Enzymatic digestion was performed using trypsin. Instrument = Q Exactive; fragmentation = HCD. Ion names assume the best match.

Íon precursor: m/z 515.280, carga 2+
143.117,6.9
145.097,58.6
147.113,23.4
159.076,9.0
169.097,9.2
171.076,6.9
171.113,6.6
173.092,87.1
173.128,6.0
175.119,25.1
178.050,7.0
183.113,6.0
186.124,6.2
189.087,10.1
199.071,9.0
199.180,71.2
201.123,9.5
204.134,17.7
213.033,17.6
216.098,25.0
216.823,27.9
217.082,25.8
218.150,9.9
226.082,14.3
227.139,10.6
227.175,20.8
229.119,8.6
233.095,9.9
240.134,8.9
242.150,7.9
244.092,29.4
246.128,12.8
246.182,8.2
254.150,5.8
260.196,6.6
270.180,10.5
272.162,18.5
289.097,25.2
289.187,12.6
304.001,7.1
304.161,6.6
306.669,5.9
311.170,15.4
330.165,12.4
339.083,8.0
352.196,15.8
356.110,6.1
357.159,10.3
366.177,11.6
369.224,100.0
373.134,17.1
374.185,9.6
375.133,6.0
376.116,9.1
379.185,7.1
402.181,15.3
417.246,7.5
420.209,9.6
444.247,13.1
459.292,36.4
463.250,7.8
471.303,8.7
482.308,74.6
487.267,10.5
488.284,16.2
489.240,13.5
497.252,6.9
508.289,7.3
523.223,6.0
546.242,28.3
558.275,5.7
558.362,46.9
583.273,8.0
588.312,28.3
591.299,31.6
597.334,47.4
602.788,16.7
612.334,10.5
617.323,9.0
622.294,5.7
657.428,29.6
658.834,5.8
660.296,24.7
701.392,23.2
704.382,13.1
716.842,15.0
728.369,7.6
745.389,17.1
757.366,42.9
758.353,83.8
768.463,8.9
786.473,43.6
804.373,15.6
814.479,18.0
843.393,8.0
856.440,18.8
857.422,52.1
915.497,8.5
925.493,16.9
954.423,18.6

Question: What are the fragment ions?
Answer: 147.113 y1, 201.123 y2-NH3, 216.098 a2, 218.150 y2, 226.082 b2-H2O, 244.092 b2, 272.162 y3-NH3, 289.187 y3, 356.110 b3-NH3, 373.134 b3, 459.292 y5, 558.362 y6, 657.428 y7, 768.463 y8-H2O, 786.473 y8

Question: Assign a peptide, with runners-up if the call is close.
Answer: NEEVVGLAAK [fairly confident, 90%]
Likely also present: TAVC[+57.0215]DIPPR (2+, m/z 514.76): 173.092 b2, 175.119 y1, 369.224 y3, 482.308 y4, 597.334 y5, 757.366 y6